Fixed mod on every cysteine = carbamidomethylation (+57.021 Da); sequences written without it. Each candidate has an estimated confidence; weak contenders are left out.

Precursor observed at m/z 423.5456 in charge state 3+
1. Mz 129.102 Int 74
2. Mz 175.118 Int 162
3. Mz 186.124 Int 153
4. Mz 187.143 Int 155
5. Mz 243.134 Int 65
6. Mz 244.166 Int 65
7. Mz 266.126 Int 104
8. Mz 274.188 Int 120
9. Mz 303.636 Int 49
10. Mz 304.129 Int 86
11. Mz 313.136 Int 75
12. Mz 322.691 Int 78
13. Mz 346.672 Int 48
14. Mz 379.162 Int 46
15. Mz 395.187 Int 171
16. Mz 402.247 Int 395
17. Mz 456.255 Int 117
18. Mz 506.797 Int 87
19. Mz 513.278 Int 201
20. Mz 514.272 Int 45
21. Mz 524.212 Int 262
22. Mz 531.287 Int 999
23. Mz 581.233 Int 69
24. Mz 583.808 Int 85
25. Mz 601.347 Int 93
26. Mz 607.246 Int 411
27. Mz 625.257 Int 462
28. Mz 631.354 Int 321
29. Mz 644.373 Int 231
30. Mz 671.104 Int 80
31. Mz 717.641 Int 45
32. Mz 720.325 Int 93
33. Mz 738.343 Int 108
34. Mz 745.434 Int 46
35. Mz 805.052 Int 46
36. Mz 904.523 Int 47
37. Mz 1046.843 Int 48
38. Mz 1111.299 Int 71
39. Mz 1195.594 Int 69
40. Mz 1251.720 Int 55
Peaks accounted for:
175.12	y1
243.13	internal-LE
266.13	b2
274.19	y2
304.13	b5-H2O++
313.14	b5++
322.69	y5++
402.25	y3
513.28	y4-H2O
524.21	b4
531.29	y4
607.25	b5-H2O
625.26	b5
644.37	y5
720.33	b6-H2O
738.34	b6
Candidate sequences:
1. HQEETLEQVR (0.99)
Mods: none
Molecular formula: C52H85N17O20
Cleavages seen: 7 of 9
Source protein: Pre-mRNA-splicing factor brr2 (brr2, Q9UT24)
Protein's organism: Schizosaccharomyces pombe
Measured neutral mass: 1267.615 Da

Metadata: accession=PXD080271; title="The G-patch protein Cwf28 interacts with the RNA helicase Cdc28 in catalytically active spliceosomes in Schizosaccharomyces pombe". The sample under study is from Schizosaccharomyces pombe. Sample details: strain: h- cwf28-TAP::KanMX4; genotype: Cwf28 C-terminally TAP-tagged; material: tandem affinity purification eluate from cells; treatment: bait: Cwf28-TAP; medium: YE + 5S, 32 °C; extract: tandem affinity purification, tryptic digest. Proteolysis: trypsin. The spectra come from LTQ Orbitrap Elite, and fragmentation was by HCD.